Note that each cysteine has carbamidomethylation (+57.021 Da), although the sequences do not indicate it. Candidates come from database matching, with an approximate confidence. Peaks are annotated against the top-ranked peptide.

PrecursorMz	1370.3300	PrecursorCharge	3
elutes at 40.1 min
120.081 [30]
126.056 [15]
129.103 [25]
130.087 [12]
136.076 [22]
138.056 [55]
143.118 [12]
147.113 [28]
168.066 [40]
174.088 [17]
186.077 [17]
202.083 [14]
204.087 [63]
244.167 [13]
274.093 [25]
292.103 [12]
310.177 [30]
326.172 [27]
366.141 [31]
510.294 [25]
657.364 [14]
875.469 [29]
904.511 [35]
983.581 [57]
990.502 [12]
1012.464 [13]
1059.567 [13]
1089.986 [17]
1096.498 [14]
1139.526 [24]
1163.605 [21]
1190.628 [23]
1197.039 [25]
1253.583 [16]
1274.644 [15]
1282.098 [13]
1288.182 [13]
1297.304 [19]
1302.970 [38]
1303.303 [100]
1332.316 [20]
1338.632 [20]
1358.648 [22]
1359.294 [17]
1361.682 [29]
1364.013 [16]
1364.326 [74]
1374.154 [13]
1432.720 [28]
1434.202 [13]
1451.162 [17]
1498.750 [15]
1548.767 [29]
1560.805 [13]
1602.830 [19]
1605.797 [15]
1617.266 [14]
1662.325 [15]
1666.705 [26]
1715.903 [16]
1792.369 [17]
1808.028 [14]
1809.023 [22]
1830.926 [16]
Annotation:
147.113 → y1 +K
310.177 → y2 +Y
510.294 → y4 +SL
657.364 → y5 +F
875.469 → y7 +FA
990.502 → y8 +D
1274.644 → y11 +ANV
1361.682 → y12 +S
1432.720 → y13 +A
1602.830 → y15 +GL
1715.903 → y16 +L
1830.926 → y17 +D
1434.202 → y26 2+
1548.767 → y28 2+ +TQ
1662.325 → y30 2+ +NL
1302.970 → y35 3+
202.083 → b2 +NS
1012.464 → b9
1089.986 → b19 2+
1139.526 → b20 2+ +V
1197.039 → b21 2+ +D
1253.583 → b22 2+ +L
1282.098 → b23 2+ +G
1338.632 → b24 2+ +L
1374.154 → b25 2+ +A
1617.266 → b30 2+
129.103 → y1-H2O
130.087 → y1-NH3
174.088 → a2
1364.326 → prec-NH3 3+
326.172 → internal PLD
120.081 → immonium F
136.076 → immonium Y
1303.303 → y35 3+ isotope
Peptide matches:
1. NSPLDEENLTQENQDRGTHVDLGLASANVDFAFSLYK as its M+1 isotope (90%)
Cleavages seen: 18 of 36 | From protein: Alpha-1-antichymotrypsin (SERPINA3, P01011) | Protein's organism: Homo sapiens

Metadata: Derived from Homo sapiens. Conditions of this sample: material: blood plasma; clinical group: obesity; extract: undepleted plasma digest. The experiment used HCD for fragmentation.